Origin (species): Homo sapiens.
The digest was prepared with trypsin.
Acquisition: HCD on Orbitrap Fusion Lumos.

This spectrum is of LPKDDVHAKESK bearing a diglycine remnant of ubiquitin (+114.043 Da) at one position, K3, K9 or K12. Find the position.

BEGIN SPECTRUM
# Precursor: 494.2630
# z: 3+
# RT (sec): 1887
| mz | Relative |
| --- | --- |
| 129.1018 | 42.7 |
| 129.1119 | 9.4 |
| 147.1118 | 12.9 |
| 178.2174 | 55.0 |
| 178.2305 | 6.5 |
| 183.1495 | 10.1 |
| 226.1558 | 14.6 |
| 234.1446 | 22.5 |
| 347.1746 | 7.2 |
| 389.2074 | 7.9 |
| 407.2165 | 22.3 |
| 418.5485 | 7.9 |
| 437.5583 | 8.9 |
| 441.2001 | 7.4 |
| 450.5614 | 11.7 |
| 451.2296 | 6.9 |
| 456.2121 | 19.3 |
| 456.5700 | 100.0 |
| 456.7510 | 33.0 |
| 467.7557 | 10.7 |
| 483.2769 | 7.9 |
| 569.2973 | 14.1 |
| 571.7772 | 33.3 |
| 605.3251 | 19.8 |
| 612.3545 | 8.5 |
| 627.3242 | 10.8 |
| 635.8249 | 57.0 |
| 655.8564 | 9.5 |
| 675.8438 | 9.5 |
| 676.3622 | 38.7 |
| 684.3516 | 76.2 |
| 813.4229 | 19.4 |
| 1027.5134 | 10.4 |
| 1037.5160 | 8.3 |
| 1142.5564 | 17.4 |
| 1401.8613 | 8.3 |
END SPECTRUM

Modification at K9 explains y1 at 147.1118 and y2 at 234.1446; modification at K12 does not. Checked against y7(2+) at 456.7510, y9(2+) at 571.7772 and y5 at 676.3622: K9 fits, no fit for K3. The location is K9: LPKDDVHAK[GG]ESK.

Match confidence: very strong
Interpreted peaks:
y1-H2O: 129.1018
y1: 147.1118
a2: 183.1495
int PK: 226.1558
y2: 234.1446
y6(2+): 407.2165
int PKDD: 456.2121
y11(3+): 456.5700
y7(2+): 456.7510
b5: 569.2973
y9(2+): 571.7772
y4: 605.3251
y10(2+): 635.8249
y11-NH3(2+): 675.8438
y5: 676.3622
y11(2+): 684.3516
y6: 813.4229
y8: 1027.5134
y9: 1142.5564